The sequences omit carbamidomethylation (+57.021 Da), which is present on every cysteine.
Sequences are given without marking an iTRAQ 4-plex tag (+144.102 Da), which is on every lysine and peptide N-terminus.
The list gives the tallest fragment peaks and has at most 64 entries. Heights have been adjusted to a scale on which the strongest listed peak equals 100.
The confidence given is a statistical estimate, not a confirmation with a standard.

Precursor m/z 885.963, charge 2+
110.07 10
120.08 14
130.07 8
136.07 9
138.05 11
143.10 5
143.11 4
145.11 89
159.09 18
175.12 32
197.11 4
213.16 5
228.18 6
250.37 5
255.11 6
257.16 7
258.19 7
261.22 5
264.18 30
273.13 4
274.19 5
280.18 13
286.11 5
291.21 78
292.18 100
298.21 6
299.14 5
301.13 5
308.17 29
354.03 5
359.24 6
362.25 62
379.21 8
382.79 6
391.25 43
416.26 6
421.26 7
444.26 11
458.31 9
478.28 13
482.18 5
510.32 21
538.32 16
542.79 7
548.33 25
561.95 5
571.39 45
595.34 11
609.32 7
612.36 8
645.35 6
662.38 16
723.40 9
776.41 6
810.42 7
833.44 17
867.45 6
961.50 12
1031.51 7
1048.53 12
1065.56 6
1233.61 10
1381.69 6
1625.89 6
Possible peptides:
1. FVFGQSGAGNNWAK (very high)
Modified residues: only the fixed ones; Elemental formula: C76[13C]6H119N21[15N]2O21; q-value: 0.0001; Residues whose order the peaks leave open: none
Explained peaks:
291.21	y1 +K
362.25	y2 +A
548.33	y3 +W
662.38	y4 +N
776.41	y5 +N
833.44	y6 +G
961.50	y8 +GA
1048.53	y9 +S
1233.61	y11 +GQ
292.18	b1 +F
391.25	b2 +V
538.32	b3 +F
595.34	b4 +G
723.40	b5 +Q
810.42	b6 +S
867.45	b7 +G
274.19	y1-NH3
645.35	y4-NH3
1031.51	y9-NH3
264.18	a1
510.32	a3
273.13	int(NW-CO)
286.11	int(GNN)
301.13	int(NW)
120.08	immonium F
159.09	immonium W
145.11	cleaved tag

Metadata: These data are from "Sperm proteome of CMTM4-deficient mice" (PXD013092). Sample organism: Mus musculus. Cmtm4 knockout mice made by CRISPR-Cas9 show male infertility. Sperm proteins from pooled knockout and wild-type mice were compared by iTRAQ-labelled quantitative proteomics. Experimental condition: material: sperm; itraq mix: Cmtm4 knockout and wild type. Protease used: trypsin. Measured on Q Exactive.